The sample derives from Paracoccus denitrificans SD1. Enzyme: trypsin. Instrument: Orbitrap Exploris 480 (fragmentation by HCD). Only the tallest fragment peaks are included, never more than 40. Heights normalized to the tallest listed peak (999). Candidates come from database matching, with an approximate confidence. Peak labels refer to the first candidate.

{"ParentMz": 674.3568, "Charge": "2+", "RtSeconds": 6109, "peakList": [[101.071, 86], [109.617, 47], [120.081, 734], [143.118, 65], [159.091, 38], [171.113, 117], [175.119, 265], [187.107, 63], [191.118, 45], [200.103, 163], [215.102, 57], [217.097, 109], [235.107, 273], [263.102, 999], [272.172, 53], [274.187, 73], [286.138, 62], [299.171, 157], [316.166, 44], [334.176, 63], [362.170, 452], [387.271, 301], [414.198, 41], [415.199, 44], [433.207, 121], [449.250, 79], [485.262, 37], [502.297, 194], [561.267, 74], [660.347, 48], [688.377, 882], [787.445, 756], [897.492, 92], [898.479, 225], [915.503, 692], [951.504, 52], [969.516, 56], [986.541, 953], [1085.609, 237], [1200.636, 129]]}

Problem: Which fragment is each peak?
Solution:
175.119	y1
274.187	y2
387.271	y3
502.297	y4
688.377	y5
787.445	y6
915.503	y7
986.541	y8
1085.609	y9
1200.636	y10
263.102	b2
362.170	b3
433.207	b4
561.267	b5
897.492	y7-H2O
898.479	y7-NH3
449.250	y7-H2O++
969.516	y8-NH3
415.199	b4-H2O
235.107	a2
334.176	a3
143.118	int. VA-CO
171.113	int. VA
187.107	int. DV-CO
200.103	int. AQ
215.102	int. DV
286.138	int. DVA
299.171	int. VAQ
414.198	int. DVAQ
101.071	imm(Q)
120.081	imm(F)
159.091	imm(W)

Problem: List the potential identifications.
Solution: FDVAQVWDLVR - 99%